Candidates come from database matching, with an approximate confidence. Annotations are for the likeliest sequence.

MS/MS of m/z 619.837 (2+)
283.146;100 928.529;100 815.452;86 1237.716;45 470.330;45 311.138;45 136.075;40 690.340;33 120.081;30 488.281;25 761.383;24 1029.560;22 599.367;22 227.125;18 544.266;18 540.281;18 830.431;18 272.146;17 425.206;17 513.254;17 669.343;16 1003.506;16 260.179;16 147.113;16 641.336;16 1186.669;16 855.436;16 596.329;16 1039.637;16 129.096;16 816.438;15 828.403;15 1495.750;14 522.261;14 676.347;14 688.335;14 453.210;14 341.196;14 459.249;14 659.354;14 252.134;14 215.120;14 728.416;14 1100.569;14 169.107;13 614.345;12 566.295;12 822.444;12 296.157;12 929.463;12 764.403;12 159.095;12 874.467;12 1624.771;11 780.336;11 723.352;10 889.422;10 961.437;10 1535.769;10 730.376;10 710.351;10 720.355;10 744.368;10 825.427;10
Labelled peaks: 283.146 [a(2)] | 928.529 [y(8)] | 815.452 [y(7)] | 470.330 [y(4)] | 311.138 [b(2)] | 136.075 [immonium Y] | 120.081 [immonium F] | 599.367 [y(5)] | 147.113 [y(1)] | 728.416 [y(6)]
Candidates:
1. FYLSEEPILK, probability 0.99
Molecular formula: C60H91N11O17; Calculated monoisotopic mass: 1237.6594 Da; Matched intensity: 38%; Backbone bonds with an ion: 6 of 9; Measured neutral mass: 1237.659 Da; Residues the ladder does not order: F1-Y2, P7-L9

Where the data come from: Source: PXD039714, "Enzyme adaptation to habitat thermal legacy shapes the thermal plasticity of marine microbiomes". Native proteomes of marine sediment microbial communities from sites along a latitudinal temperature gradient were analysed by shotgun proteomics. The study asks whether enzyme thermal adaptation to habitat temperature (mean annual temperature and variability) explains microbiome thermal plasticity. Sample conditions: organism: marine sediment microbial community; material: marine sediment proteome. Proteins were subjected to digestion with trypsin. The mass spectrometer used for acquisition was TripleTOF 5600.